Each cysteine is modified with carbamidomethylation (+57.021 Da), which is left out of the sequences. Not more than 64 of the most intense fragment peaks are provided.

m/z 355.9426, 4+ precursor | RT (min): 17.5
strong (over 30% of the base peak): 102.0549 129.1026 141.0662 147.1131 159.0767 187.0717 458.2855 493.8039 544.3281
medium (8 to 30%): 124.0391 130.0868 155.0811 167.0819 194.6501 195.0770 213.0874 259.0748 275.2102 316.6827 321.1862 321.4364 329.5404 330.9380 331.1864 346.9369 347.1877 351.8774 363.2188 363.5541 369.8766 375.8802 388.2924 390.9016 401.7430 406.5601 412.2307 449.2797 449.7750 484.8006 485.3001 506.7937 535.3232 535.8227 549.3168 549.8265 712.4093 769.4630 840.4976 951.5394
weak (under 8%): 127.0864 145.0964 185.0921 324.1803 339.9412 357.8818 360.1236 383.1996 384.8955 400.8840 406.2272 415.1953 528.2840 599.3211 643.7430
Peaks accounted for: y1 +K = 147.1131, y2 +K = 275.2102, y3 +L = 388.2924, y3^2 = 194.6501, y6^2 +REE = 401.7430, y7^2 +L = 458.2855, y8^2 +A = 493.8039, y8^3 = 329.5404, y9^2 +T = 544.3281, y9^3 = 363.2188, y10^3 +M(+15.99) = 412.2307, b2 +GE = 187.0717, y1-H2O = 129.1026, y1-NH3 = 130.0868, y7-H2O^2 = 449.2797, y7-NH3^2 = 449.7750, y8-H2O^2 = 484.8006, y9-H2O^2 = 535.3232, a2 = 159.0767, precursor-CH4SO^4 = 339.9412, internal REE = 415.1953, imm E = 102.0549, y9^3 iso1 = 363.5541, y8-H2O^2 iso1 = 485.3001, y9-H2O^2 iso1 = 535.8227
ID: GEM(+15.99)TALREELKK (near certain)
Chemical formula: C59H105N17O21S | Precursor error: +1.5 ppm | Explained intensity: 60% | Bonds covered: 8 of 11 | Organism: Homo sapiens | Precursor neutral mass: 1419.741 Da

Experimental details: Organism(s): Homo sapiens. The study builds a mass spectrometry based draft of the human proteome from many human tissues, body fluids and cell lines, with the aim of detecting as many proteins as possible, including 'missing proteins'. These runs appear to be the adopted collection in which each sample was split into about 24 fractions, each measured separately. Enzyme: trypsin. Fragmentation technique: HCD.